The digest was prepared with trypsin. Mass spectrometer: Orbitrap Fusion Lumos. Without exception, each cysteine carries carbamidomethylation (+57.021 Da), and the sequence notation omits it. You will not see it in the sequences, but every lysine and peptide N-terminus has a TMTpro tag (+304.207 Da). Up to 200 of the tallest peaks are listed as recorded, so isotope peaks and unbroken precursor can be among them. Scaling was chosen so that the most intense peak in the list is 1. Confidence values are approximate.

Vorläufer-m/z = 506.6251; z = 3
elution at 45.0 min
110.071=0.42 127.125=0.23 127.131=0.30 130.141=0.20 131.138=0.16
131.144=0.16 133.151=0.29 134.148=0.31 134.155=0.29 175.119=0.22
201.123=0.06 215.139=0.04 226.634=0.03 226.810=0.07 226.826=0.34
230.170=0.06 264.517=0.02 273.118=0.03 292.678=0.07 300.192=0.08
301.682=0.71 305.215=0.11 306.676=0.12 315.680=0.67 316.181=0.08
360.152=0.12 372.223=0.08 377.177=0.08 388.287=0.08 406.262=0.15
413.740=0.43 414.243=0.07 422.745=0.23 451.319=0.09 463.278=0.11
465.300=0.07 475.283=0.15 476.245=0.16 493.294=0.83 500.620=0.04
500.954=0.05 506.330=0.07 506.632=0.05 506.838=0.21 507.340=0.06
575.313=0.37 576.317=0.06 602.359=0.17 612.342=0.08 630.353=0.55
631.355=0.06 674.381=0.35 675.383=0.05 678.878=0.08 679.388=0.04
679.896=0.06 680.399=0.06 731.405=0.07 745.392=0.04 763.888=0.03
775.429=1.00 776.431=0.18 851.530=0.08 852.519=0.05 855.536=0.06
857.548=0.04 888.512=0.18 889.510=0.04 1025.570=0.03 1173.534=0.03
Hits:
  TSHITVVVSDR (prob. 0.99)
PTMs: only the fixed ones | Calculated monoisotopic mass: 1516.8534 Da | Precursor mass error: +0.0 ppm | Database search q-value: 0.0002 | Residues the ladder does not order: S9-D10
Ion assignments: y7 at 775.429, b2 at 493.294, b3++ at 315.680, b3 at 630.353, b5-H2O++ at 413.740, immonium H at 110.071, y5 at 575.313, y6 at 674.381, tag reporter at 134.148, tag reporter at 127.131, tag reporter at 133.151, tag reporter at 134.155, tag reporter at 127.125, b5++ at 422.745, y1 at 175.119, tag reporter at 130.141, y8 at 888.512, y7 iso1 at 776.431, a3 at 602.359, y4 at 476.245, tag reporter at 131.138, tag reporter at 131.144, b2-H2O at 475.283, b1 at 406.262, b3-H2O++ at 306.676, y3-NH3 at 360.152, cleaved tag at 305.215, b6-H2O++ at 463.278, y3 at 377.177, internal TVV at 300.192, b3-H2O at 612.342, b4++ at 372.223, b3++ iso1 at 316.181, a2 at 465.300, b5-H2O++ iso1 at 414.243, y5 iso1 at 576.317, b3 iso1 at 631.355, internal TV at 201.123, p-H2O+++ iso1 at 500.954, y6 iso1 at 675.383, internal IT at 215.139, p-H2O+++ at 500.620, y8 iso1 at 889.510, y2-NH3 at 273.118, y9 at 1025.570